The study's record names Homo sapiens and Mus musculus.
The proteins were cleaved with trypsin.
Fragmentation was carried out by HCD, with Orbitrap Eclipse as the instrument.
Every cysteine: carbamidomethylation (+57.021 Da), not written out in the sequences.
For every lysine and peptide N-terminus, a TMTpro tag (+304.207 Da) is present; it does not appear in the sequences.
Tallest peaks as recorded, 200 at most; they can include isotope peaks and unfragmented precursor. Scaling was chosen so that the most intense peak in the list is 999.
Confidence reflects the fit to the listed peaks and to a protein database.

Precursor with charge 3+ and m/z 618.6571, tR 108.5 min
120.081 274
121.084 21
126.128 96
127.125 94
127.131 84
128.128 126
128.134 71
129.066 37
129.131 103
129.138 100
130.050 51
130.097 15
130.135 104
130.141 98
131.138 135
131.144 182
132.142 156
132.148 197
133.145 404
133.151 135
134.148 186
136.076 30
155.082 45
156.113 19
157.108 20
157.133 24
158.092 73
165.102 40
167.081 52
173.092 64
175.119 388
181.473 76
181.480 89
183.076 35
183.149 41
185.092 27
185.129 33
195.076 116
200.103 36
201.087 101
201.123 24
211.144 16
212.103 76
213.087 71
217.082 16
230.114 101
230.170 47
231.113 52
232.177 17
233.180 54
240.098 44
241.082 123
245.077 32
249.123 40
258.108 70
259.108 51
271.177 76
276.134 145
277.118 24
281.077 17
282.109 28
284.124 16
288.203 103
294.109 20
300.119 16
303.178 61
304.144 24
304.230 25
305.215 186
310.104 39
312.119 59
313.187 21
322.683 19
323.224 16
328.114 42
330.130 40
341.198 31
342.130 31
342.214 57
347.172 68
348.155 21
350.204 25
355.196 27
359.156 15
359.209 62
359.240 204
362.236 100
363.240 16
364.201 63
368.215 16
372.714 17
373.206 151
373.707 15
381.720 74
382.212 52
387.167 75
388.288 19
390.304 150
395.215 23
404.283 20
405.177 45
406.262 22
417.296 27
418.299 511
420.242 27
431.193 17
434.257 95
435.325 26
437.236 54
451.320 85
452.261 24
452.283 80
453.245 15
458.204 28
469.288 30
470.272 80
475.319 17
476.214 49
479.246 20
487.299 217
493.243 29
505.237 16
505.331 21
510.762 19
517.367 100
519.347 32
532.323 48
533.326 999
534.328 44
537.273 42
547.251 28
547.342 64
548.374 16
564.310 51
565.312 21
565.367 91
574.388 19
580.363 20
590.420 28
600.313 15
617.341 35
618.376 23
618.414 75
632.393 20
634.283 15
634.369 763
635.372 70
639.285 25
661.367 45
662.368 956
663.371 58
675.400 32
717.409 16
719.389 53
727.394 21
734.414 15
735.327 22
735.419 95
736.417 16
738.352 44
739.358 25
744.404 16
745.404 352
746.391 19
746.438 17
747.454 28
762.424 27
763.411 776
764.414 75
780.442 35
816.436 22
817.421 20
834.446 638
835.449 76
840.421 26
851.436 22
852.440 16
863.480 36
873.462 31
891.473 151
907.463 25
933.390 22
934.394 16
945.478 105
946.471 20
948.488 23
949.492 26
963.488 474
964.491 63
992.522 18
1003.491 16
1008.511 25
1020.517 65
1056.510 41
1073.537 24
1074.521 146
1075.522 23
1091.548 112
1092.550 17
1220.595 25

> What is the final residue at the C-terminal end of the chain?
Arginine [R].

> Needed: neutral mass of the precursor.
Evaluating 3 × (m/z − 1.00728) gives 1852.949 Da.

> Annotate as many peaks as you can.
175.119 (y1 +R), 288.203 (y2 +L), 359.240 (y3 +A), 487.299 (y4 +Q), 634.369 (y5 +F), 382.212 (y6++ +E), 834.446 (y7 +A), 963.488 (y8 +E), 418.299 (b1 +L), 533.326 (b2 +D), 662.368 (b3 +E), 763.411 (b4 +T), 891.473 (b5 +Q), 1020.517 (b6 +E), 1091.548 (b7 +A), 1220.595 (b8 +E), 157.108 (y1-H2O), 158.092 (y1-NH3), 271.177 (y2-NH3), 342.214 (y3-NH3), 469.288 (y4-H2O), 470.272 (y4-NH3), 746.391 (y6-NH3), 373.206 (y6-H2O++), 816.436 (y7-H2O), 817.421 (y7-NH3), 945.478 (y8-H2O), 537.273 (y9-H2O++), 745.404 (b4-H2O), 873.462 (b5-H2O), 1003.491 (b6-NH3), 1073.537 (b7-H2O), 1074.521 (b7-NH3), 390.304 (a1), 505.331 (a2), 735.419 (a4), 863.480 (a5), 992.522 (a6), 157.133 (int. AL-CO), 173.092 (int. EA-CO), 183.076 (int. EA-H2O), 185.129 (int. AL), 200.103 (int. QA), 201.087 (int. EA), 212.103 (int. TQ-H2O), 217.082 (int. DE-CO), 230.114 (int. TQ), 240.098 (int. QE-H2O), 245.077 (int. DE), 249.123 (int. EF-CO), 258.108 (int. QE), 259.108 (int. EF-H2O), 276.134 (int. FQ), 277.118 (int. EF), 312.119 (int. EAE-H2O), 313.187 (int. QAL), 330.130 (int. EAE), 347.172 (int. FQA), 348.155 (int. AEF), 359.156 (int. ETQ), 387.167 (int. EFQ-H2O), 405.177 (int. EFQ), 476.214 (int. AEFQ), 120.081 (F immonium), 305.215 (tag ion), 126.128 (tag reporter), 127.125 (tag reporter), 127.131 (tag reporter), 128.128 (tag reporter), 128.134 (tag reporter), 129.131 (tag reporter), 129.138 (tag reporter), 130.135 (tag reporter), 130.141 (tag reporter), 131.138 (tag reporter), 131.144 (tag reporter), 132.142 (tag reporter), 132.148 (tag reporter), 133.145 (tag reporter), 133.151 (tag reporter), 134.148 (tag reporter), 121.084 (F immonium iso1), 373.707 (y6-H2O++ iso1), 534.328 (b2 iso1), 635.372 (y5 iso1), 663.371 (b3 iso1), 736.417 (a4 iso1), 764.414 (b4 iso1), 835.449 (y7 iso1), 964.491 (y8 iso1), 1075.522 (b7-NH3 iso1), 1092.550 (b7 iso1)

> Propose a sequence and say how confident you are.
1) LDETQEAEFQALR (99%)

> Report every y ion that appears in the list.
y1, y2, y3, y4, y5, y6, y7 and y8.